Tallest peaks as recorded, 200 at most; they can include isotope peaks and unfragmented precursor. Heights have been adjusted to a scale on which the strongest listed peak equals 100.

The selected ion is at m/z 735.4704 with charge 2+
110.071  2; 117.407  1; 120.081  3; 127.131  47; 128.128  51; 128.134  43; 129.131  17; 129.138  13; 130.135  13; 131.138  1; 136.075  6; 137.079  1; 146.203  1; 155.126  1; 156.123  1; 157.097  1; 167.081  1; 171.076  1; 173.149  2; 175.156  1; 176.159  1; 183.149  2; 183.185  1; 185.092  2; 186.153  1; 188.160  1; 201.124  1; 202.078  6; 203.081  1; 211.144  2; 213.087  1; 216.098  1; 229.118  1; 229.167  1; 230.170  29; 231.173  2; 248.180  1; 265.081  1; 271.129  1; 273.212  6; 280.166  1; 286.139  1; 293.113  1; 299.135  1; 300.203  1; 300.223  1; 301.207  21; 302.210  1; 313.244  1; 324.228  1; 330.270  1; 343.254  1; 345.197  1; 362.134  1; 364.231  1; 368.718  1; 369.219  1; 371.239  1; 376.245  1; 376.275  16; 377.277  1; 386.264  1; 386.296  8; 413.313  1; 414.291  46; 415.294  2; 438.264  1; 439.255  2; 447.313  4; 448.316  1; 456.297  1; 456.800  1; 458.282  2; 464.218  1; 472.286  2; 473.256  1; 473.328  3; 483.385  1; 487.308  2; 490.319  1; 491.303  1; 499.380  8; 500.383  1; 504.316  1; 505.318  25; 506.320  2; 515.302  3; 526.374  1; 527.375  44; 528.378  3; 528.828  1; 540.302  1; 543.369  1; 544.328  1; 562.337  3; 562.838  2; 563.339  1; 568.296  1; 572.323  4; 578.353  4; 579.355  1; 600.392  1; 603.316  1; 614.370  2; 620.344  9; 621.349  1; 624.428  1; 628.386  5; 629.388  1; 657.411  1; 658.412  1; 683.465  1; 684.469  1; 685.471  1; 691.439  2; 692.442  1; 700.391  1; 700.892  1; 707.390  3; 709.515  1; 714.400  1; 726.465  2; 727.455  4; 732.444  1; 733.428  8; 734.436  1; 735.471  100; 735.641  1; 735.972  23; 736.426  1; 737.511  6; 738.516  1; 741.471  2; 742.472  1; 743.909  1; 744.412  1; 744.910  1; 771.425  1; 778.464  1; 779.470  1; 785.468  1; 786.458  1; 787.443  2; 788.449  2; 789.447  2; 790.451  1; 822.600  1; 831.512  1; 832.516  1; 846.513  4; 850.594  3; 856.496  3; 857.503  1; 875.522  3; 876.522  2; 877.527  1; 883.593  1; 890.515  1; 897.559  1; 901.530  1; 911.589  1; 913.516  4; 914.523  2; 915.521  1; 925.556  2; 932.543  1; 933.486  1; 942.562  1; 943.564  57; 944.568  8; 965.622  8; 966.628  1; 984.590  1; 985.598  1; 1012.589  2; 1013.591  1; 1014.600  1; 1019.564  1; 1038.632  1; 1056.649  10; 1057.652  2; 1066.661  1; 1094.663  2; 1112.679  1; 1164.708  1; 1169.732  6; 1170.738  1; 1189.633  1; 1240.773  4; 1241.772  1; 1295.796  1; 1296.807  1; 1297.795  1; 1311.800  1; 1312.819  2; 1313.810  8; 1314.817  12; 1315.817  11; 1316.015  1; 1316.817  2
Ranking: {"[TMT6plex]-ALIPLLN[Deamidated]EK[TMT6plex]": "99%"}
Formula: C63[13C]8H122N12[15N]2O18
Calculated monoisotopic mass: 1468.9271 Da
Mass error: -0.6 ppm
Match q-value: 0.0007
Annotated peaks: 127.131 is tag reporter, 128.128 is tag reporter, 128.134 is tag reporter, 129.131 is tag reporter, 129.138 is tag reporter, 130.135 is tag reporter, 131.138 is tag reporter, 183.149 is int(IP-CO), 201.124 is int(LN[Deamidated]-CO), 211.144 is int(IP), 229.118 is int(LN[Deamidated]), 230.170 is cleaved tag, 231.173 is cleaved tag isotope, 273.212 is a1, 301.207 is b1, 302.210 is b1 isotope, 324.228 is int(LIP), 376.275 is y1, 377.277 is y1 isotope, 386.296 is a2, 414.291 is b2, 415.294 is b2 isotope, 439.255 is int(PLLN[Deamidated]), 472.286 is y6++, 487.308 is y2-H2O, 499.380 is a3, 500.383 is a3 isotope, 505.318 is y2, 506.320 is y2 isotope, 527.375 is b3, 528.378 is b3 isotope, 528.828 is y7++, 568.296 is int(PLLN[Deamidated]E), 603.316 is y3-NH3, 620.344 is y3, 621.349 is y3 isotope, 624.428 is b4, 709.515 is a5, 726.465 is precursor-H2O++, 733.428 is y4, 734.436 is y4 isotope, 735.471 is precursor++, 735.972 is precursor++ isotope, 737.511 is b5, 738.516 is b5 isotope, 822.600 is a6, 846.513 is y5, 850.594 is b6, 925.556 is y6-H2O, 943.564 is y6, 944.568 is y6 isotope, 965.622 is b7, 966.628 is b7 isotope, 1038.632 is y7-H2O, 1056.649 is y7, 1057.652 is y7 isotope, 1094.663 is b8, 1169.732 is y8, 1170.738 is y8 isotope

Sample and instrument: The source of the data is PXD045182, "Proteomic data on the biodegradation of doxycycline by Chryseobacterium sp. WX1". Source species: Chryseobacterium sp. P567. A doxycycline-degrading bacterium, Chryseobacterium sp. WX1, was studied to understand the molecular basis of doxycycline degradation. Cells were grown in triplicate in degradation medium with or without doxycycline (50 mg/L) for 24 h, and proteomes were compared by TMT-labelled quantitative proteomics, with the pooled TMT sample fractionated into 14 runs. Sample details: strain: WX1; material: cells; time: 24 h; medium: doxycycline degradation medium. The digesting enzyme was trypsin. The spectra come from Orbitrap Exploris 480, and fragmentation was by HCD.